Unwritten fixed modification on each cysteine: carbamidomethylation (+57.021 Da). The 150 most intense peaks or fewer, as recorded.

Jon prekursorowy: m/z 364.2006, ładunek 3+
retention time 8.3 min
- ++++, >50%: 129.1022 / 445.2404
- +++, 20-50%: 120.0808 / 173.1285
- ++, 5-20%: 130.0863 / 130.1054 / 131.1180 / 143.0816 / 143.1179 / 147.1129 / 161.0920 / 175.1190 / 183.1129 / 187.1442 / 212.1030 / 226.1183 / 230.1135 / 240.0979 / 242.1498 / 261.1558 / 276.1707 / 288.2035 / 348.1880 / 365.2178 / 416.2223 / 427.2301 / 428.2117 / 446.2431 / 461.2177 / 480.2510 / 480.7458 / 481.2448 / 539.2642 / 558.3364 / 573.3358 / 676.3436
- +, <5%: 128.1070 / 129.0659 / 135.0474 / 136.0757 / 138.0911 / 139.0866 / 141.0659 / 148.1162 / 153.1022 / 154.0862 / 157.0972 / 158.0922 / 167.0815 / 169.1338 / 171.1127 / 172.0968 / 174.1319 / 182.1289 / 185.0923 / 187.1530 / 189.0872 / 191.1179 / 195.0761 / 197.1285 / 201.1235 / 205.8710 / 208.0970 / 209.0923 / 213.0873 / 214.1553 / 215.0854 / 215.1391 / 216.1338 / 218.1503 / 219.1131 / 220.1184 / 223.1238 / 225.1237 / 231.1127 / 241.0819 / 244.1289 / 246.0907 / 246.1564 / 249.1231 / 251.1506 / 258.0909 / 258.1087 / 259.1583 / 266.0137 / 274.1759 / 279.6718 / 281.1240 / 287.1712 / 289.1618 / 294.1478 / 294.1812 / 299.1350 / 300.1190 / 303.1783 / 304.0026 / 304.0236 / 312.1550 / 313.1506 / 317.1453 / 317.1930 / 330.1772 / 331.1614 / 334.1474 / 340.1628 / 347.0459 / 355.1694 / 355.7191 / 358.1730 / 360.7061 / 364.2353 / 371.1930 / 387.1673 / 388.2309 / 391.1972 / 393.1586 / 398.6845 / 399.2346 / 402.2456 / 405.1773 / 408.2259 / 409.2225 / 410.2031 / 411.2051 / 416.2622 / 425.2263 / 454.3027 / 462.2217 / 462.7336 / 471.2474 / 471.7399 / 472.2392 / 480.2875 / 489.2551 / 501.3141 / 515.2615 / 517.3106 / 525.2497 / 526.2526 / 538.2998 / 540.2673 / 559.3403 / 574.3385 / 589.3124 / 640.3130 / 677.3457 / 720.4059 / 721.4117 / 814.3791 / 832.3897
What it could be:
1. IQEFKPSNK (0.99)
Molecular formula: C49H79N13O15
Explained intensity: 46%
Bond coverage: 8 of 8
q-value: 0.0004
Protein: Ubiquitin-like modifier-activating enzyme 6 (UBA6, A0AVT1)
Location: 792-800
Neutral mass: 1089.580 Da
Order not shown by the fragments: none
Peak labels: 129.1022 = y1-H2O | 445.2404 = y4 | 120.0808 = imm(F) | 147.1129 = y1 | 130.0863 = y1-NH3 | 480.2510 = y8-H2O++ | 480.7458 = y8-NH3++ | 348.1880 = y3 | 261.1558 = y2 | 446.2431 = y4 iso1 | 242.1498 = b2 | 573.3358 = y5 | 481.2448 = y8-NH3++ iso1 | 416.2223 = y7-H2O++ | 428.2117 = y4-NH3 | 130.1054 = y1-H2O iso1 | 427.2301 = y4-H2O | 720.4059 = y6 | 223.1238 = y4++ | 299.1350 = internal PSN | 244.1289 = y2-NH3 | 225.1237 = b2-NH3 | 371.1930 = b3 | 387.1673 = internal QEF-H2O | 281.1240 = internal PSN-H2O | 331.1614 = y3-NH3 | 405.1773 = internal QEF | 721.4117 = y6 iso1 | 330.1772 = y3-H2O | 574.3385 = y5 iso1 | 360.7061 = y6++ | 214.1553 = a2 | 489.2551 = y8++ | 287.1712 = y5++ | 148.1162 = y1 iso1 | 425.2263 = y7++

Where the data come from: Taxonomy: Homo sapiens. Sample conditions: material: oocyte (single cell); time: metaphase II; treatment: in vivo maturation. Enzymatic digestion was performed using trypsin. Spectra were acquired by HCD fragmentation; the instrument was Q Exactive HF.